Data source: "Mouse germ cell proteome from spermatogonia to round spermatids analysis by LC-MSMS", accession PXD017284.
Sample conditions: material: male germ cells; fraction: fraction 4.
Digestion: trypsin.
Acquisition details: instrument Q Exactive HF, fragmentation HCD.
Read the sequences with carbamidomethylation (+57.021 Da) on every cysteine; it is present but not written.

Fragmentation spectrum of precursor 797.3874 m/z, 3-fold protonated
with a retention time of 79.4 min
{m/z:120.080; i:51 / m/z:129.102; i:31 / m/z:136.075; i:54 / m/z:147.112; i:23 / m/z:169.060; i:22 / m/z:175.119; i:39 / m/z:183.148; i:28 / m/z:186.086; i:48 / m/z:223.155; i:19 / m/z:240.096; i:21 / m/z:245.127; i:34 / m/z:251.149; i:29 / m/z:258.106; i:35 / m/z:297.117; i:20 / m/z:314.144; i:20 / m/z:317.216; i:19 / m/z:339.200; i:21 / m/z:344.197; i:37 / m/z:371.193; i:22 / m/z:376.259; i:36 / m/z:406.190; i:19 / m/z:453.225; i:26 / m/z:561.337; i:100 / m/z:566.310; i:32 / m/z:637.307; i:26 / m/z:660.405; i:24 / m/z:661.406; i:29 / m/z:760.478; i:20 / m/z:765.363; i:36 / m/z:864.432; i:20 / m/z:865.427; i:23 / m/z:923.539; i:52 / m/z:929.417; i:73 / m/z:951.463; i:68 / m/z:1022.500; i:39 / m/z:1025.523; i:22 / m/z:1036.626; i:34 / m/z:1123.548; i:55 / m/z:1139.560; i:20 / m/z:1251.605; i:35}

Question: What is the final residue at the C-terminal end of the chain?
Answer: That is arginine (R).

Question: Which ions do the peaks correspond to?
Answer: b8 (929.42), y7 (951.46), y9 (1123.55), F immonium (120.08), y1 (175.12), y8 (1022.50), y5 (765.36), y10 (1251.61), b5 (566.31), b2 (251.15), y4 (637.31), b4 (453.23), internal-PLQ (339.20), b10 (1139.56), y6 (864.43), a2 (223.16)

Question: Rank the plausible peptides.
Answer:
1. HLMALTM(ox)DPLQTASVQWFER (prob. 99%)

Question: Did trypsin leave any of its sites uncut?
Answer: No site was missed.

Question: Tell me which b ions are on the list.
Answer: b2, b4, b5, b8 and b10.

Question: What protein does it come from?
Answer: Adenylosuccinate lyase (Adsl, P54822), residues 310 to 329.